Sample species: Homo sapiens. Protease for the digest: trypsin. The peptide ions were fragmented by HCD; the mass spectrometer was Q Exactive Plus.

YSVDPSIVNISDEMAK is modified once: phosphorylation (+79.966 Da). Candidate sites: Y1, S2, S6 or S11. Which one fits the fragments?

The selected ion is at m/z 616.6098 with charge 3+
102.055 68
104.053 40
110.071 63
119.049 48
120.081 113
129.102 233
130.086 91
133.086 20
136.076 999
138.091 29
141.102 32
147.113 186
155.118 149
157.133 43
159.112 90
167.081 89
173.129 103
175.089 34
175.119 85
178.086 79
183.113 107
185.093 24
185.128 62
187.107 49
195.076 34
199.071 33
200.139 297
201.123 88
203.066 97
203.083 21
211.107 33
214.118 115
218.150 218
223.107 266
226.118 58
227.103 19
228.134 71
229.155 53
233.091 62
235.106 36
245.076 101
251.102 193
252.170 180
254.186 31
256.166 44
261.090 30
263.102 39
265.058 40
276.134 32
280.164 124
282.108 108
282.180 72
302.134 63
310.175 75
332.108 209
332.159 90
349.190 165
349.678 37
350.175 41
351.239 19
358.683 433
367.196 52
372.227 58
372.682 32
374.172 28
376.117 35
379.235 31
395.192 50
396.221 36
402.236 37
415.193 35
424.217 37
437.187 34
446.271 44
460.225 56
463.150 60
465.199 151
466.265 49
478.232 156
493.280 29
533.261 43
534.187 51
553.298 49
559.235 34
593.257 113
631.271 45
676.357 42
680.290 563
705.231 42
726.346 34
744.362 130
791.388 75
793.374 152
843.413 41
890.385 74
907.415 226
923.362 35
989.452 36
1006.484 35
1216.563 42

The site is S6, that is, YSVDPS[Phospho]IVNISDEMAK. Agreement with b2 at 251.102 and b4 at 465.199 is found for S6 but not for S2. Ion(s) b2 at 251.102 and b4 at 465.199: match for S6, no match for Y1. Fits S6, not S11: y6 at 680.290, y7 at 793.374 and y8 at 907.415.

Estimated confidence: almost certain
Assigned peaks: 136.076 -> immonium Y, 680.290 -> y6, 200.139 -> y2-H2O, 223.107 -> a2, 129.102 -> y1-H2O, 907.415 -> y8, 218.150 -> y2, 332.108 -> internal SDE, 251.102 -> b2, 147.113 -> y1, 349.190 -> y3, 478.232 -> y4, 793.374 -> y7, 465.199 -> b4, 214.118 -> internal VN, 593.257 -> y5, 245.076 -> internal DE, 203.066 -> internal SD, 130.086 -> y1-NH3, 332.159 -> b3-H2O, 159.112 -> internal SV-CO, 201.123 -> y2-NH3, 890.385 -> y8-NH3, 228.134 -> internal NI, 102.055 -> immonium E, 302.134 -> internal SVD, 233.091 -> b2-H2O, 463.150 -> internal SDEM, 460.225 -> y4-H2O, 187.107 -> internal SV, 631.271 -> b6-H3PO4, 104.053 -> immonium M, 265.058 -> internal PS[Phospho], 989.452 -> y9-NH3, 376.117 -> internal DEM, 1006.484 -> y9, 175.089 -> internal MA-CO, 261.090 -> internal EM, 203.083 -> internal MA